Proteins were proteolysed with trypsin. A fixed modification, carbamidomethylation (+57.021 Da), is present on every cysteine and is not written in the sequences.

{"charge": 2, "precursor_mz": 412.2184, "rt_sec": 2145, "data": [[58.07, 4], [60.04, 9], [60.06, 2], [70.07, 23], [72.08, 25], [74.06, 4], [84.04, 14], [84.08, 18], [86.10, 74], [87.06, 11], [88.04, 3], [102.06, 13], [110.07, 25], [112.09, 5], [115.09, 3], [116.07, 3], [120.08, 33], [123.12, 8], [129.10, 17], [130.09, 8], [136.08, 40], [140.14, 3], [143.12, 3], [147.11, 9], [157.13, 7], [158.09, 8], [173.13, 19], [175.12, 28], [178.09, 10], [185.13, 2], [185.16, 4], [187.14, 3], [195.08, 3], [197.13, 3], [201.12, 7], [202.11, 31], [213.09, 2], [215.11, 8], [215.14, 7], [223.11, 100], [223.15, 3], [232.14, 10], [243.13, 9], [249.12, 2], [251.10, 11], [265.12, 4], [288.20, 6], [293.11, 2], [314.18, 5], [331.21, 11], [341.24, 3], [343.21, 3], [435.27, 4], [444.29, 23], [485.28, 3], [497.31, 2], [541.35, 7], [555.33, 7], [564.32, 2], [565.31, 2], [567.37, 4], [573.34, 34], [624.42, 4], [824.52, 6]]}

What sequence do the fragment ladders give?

For the precursor at m/z 412.2184 in charge state 2+, the neutral mass is 822.422 Da.

For the y series, read from the C-terminus and start from water plus a proton (19.018):
y1 175.12: +156.10 = R
y2 232.14: +57.02 = G
y3 331.21: +99.07 = V
y4 444.29: +113.08 = L/I
y5 573.34: +129.05 = E
From the last y ion to the whole peptide (MH+): 250.09 = a gap, perhaps S + Y

From these steps alone: <250.09>ELVGR. L is written for L/I.

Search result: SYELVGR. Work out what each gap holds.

250.09 Da is SY, whose residues add up to 250.095.
The peptide's calculated mass is 822.424 Da.

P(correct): 99%
Annotated peaks:
mz,ion
60.04,a1
72.08,immonium V
84.04,immonium E-H2O
86.10,immonium L/I
102.06,immonium E
112.09,immonium R-NH3
136.08,immonium Y
158.09,y1-NH3
175.12,y1
215.11,y2-NH3
215.14,int(EL-CO)
223.11,a2
232.14,y2
243.13,int(EL)
251.10,b2
265.12,int(YE-CO)
293.11,int(YE)
314.18,y3-NH3
331.21,y3
444.29,y4
555.33,y5-H2O
573.34,y5